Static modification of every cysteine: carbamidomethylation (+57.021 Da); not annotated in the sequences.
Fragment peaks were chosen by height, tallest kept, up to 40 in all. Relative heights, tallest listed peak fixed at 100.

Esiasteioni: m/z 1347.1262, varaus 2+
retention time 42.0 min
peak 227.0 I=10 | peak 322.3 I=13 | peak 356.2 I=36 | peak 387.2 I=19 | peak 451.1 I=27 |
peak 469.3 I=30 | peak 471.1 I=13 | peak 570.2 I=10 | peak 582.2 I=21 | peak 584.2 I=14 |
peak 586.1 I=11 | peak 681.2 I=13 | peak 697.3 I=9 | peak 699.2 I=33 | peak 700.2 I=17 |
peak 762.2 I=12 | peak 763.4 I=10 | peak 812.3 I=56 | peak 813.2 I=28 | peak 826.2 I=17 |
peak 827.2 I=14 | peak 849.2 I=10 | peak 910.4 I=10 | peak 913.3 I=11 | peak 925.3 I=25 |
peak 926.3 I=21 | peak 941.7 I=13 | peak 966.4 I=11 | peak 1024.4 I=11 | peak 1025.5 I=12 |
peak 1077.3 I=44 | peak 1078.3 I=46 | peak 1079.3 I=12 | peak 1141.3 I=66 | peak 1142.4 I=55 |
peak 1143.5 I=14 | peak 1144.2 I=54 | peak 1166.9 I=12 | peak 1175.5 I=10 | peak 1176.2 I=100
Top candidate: LDDPEEIIVNTQGKPMSPYDEM[Oxidation]R
Probability correct: 99%
Close rivals: -
Molecular formula: C114H181N29O42S2
Matched intensity: 40%
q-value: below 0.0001
Source protein: 2,3-dihydroxybenzoate-AMP ligase (dhbE, P40871)
Organism: Bacillus subtilis
Measured neutral mass: 2692.238 Da
Ions assigned: 451.1 is y3; 570.2 is b5; 681.2 is b6-H2O; 699.2 is b6; 700.2 is b6+i; 812.3 is b7; 813.2 is b7+i; 826.2 is y6; 913.3 is y7; 925.3 is b8; 1024.4 is b9; 1141.3 is y9; 1142.4 is y9+i; 1175.5 is y20^2

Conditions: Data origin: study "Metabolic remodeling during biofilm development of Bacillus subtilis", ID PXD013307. Species sampled: Bacillus subtilis subsp. subtilis NCIB 3610 = ATCC 6051 = DSM 10. Digestion protease: trypsin. How were the ions fragmented? By HCD. Fragment tolerance: 0.5 m/z.